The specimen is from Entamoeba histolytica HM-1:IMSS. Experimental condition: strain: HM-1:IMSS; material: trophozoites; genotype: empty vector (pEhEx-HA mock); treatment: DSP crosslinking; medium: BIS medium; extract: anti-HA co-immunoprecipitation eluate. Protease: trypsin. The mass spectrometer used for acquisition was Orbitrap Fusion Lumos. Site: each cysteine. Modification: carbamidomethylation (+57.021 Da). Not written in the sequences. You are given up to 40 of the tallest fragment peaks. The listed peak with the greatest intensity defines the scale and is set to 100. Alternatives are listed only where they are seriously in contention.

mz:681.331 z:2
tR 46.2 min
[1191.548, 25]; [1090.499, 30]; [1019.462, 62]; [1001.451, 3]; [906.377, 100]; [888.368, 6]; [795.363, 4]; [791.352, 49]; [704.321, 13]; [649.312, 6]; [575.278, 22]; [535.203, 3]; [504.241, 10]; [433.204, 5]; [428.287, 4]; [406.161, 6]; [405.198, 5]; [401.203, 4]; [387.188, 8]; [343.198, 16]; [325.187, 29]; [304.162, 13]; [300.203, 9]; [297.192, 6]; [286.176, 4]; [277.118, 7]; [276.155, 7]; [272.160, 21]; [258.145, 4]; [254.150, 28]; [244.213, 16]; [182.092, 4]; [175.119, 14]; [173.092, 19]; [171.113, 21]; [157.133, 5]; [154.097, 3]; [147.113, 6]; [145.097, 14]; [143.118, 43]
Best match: GITALDSEAAEER
Confidence: very strong, 99%
Runners-up: -
PTMs: none; Explained intensity: 85%; Bond coverage: 11 of 12; Protein's organism: Entamoeba histolytica; Residues whose order the peaks leave open: G1-I2
Peak assignments: [(175.12, "y1 +R"), (304.16, "y2 +E"), (433.20, "y3 +E"), (504.24, "y4 +A"), (575.28, "y5 +A"), (704.32, "y6 +E"), (791.35, "y7 +S"), (906.38, "y8 +D"), (1019.46, "y9 +L"), (1090.50, "y10 +A"), (1191.55, "y11 +T"), (171.11, "b2 +GI"), (272.16, "b3 +T"), (343.20, "b4 +A"), (888.37, "y8-H2O"), (1001.45, "y9-H2O"), (254.15, "b3-H2O"), (325.19, "b4-H2O"), (143.12, "a2"), (145.10, "int TA-CO"), (173.09, "int TA"), (286.18, "int ITA"), (387.19, "int ALDS"), (401.20, "int TALD")]